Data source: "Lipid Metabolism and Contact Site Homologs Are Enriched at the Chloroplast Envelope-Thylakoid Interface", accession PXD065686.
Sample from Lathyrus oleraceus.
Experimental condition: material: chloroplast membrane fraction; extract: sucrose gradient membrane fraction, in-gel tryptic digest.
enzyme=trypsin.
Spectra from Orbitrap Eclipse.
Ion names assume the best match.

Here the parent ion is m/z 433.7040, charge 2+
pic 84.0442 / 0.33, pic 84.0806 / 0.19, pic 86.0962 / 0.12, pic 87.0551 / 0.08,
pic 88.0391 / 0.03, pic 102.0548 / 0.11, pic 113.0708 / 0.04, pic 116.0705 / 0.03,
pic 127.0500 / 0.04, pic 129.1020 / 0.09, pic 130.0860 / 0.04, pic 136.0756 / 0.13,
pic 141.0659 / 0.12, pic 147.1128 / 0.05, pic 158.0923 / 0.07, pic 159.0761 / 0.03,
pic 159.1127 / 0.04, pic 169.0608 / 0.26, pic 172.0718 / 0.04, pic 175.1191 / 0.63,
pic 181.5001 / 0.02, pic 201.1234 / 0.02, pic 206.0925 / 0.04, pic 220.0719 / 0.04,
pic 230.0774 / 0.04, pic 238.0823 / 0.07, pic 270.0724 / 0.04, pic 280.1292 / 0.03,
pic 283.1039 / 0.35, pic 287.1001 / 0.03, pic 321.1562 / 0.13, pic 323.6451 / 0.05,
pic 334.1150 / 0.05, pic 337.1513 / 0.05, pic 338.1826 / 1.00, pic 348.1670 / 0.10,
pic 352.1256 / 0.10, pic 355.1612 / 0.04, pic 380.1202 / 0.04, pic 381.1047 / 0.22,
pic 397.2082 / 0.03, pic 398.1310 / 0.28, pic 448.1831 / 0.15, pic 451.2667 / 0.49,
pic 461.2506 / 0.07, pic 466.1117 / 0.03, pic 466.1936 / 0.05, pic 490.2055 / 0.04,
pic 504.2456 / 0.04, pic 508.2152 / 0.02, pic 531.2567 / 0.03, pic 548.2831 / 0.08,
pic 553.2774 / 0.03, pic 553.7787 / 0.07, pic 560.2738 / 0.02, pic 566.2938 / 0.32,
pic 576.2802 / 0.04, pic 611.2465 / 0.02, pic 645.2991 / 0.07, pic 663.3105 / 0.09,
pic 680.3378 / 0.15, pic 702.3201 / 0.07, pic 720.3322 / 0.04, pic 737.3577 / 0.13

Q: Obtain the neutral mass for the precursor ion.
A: In daltons, 865.393, from (m/z − 1.00728) × 2.

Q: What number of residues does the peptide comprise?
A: Its length is 7 residues.

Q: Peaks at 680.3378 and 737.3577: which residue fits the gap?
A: The gap is 57.0199, which matches glycine (G), residue mass 57.0215.

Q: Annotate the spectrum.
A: [(84.0442, "immonium E-H2O"), (86.0962, "immonium L/I"), (87.0551, "immonium N"), (88.0391, "immonium D"), (102.0548, "a1"), (136.0756, "immonium Y"), (158.0923, "y1-NH3"), (159.0761, "a2"), (169.0608, "b2-H2O"), (172.0718, "int. GN"), (175.1191, "y1"), (230.0774, "int. ND"), (283.1039, "b3-H2O"), (287.1001, "int. GND"), (321.1562, "y2-NH3"), (338.1826, "y2"), (398.1310, "b4-H2O"), (451.2667, "y3"), (548.2831, "y4-H2O"), (566.2938, "y4"), (663.3105, "y5-NH3"), (680.3378, "y5"), (720.3322, "y6-NH3"), (737.3577, "y6")]

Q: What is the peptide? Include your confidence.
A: EGNDLYR (99%)

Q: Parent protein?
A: ATP synthase subunit beta (KIW84_065960, A0A9D4WEE2, Pisum sativum), residues 281 to 287 (other genes whose proteins hold it: 2).

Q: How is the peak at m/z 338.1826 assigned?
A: The identity of the m/z 338.1826 peak is y2: the last 2 residues (YR), charge 1+.

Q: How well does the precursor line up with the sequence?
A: The theoretical value, m/z 433.7038, yields a relative error of +0.5 ppm.